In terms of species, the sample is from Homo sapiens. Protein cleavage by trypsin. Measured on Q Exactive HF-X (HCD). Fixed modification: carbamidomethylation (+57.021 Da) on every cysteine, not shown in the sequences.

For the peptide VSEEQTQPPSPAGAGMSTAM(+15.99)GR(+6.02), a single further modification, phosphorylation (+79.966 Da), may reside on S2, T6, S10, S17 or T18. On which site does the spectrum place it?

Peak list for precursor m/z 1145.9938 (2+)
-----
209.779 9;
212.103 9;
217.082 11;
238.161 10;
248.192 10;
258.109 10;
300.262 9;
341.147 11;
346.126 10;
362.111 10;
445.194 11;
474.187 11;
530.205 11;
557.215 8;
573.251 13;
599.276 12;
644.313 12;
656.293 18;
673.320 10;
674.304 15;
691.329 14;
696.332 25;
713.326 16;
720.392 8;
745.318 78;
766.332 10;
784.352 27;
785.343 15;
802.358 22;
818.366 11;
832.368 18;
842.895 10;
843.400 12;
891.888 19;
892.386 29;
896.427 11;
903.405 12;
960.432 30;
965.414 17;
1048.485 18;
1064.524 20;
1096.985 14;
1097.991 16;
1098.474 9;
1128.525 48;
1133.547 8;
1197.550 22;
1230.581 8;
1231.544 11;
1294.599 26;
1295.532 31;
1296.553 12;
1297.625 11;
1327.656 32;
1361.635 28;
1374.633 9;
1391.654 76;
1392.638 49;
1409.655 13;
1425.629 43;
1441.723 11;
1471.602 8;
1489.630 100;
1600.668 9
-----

Site assignment: S10 (VSEEQTQPPS(+79.97)PAGAGMSTAM(+15.99)GR(+6.02)). Supporting ion data: y15^2+ at 745.318, y13 at 1295.532 and y15 at 1489.630. Fit: S10, not T6. Localization to S10 is in line with y8 at 832.368, y10 at 960.432 and y12 at 1128.525; localization to S17 is not. The assignment to S10 agrees with y15^2+ at 745.318, y13 at 1295.532 and y15 at 1489.630, while the assignment to S2 does not.

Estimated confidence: 95%
Matched peaks:
217.082 internal SE
238.161 y2
258.109 internal EQ
346.126 internal SEE
362.111 internal PPS(+79.97)
445.194 b4
474.187 internal SEEQ
530.205 internal PPS(+79.97)PA
573.251 b5
599.276 y13-H3PO4^2+
644.313 y6
656.293 b6-H2O
674.304 b6
696.332 y15-H3PO4^2+
745.318 y15^2+
784.352 b7-H2O
802.358 b7
832.368 y8
903.405 y9
960.432 y10
1064.524 y12-CH4SO
1128.525 y12
1197.550 y13-H3PO4
1294.599 y14-H3PO4
1295.532 y13
1361.635 b14-H3PO4
1391.654 y15-H3PO4
1425.629 y15-CH4SO
1489.630 y15
1600.668 y16-NH3